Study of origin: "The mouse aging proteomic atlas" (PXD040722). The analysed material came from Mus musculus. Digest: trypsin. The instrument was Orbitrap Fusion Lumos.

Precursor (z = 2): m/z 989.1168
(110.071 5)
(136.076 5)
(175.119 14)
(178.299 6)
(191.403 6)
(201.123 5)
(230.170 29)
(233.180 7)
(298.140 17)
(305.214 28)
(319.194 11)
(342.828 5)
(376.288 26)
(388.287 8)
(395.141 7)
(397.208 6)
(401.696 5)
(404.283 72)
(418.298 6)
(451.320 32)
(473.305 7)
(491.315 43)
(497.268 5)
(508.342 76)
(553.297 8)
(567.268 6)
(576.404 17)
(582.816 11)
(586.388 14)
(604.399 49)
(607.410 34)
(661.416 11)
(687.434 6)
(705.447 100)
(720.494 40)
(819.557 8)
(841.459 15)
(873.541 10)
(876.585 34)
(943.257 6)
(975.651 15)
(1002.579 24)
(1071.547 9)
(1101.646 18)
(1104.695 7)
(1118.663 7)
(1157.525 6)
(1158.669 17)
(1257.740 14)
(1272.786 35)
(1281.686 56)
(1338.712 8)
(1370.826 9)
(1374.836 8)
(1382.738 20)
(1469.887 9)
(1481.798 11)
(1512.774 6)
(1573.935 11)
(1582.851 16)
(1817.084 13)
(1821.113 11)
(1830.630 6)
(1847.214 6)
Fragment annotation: 451.32 is y1 +K(tmtpro), 508.34 is y2 +G, 607.41 is y3 +V, 720.49 is y4 +L, 819.56 is y5 +V, 876.59 is y6 +G, 975.65 is y7 +V, 1104.70 is y8 +E, 1272.79 is y10 +PA, 1573.94 is y13 +SIT, 404.28 is b1 +(tmtpro)-V, 491.32 is b2 +S, 604.40 is b3 +I, 705.45 is b4 +T, 873.54 is b6 +PA, 1002.58 is b7 +E, 1101.65 is b8 +V, 1158.67 is b9 +G, 1257.74 is b10 +V, 1370.83 is b11 +L, 1469.89 is b12 +V, 473.31 is b2-18, 586.39 is b3-18, 687.43 is b4-18, 376.29 is a1, 576.40 is a3, 201.12 is internal SI, 298.14 is internal PAE, 397.21 is internal PAEV, 553.30 is internal PAEVGV, 305.21 is intact tag
Best match: (tmtpro)-VSITPAEVGVLVGK(tmtpro)
Certainty: 99%
Could also be: nothing close
PTMs: a TMTpro tag on the N-terminus and a TMTpro tag on K14; Formula: C78[13C]14H159N17[15N]4O25; Calculated monoisotopic mass: 1976.2167 Da; Precursor mass error: +1.2 ppm; Bonds covered: 12 of 13; Termini: one end was not made by the enzyme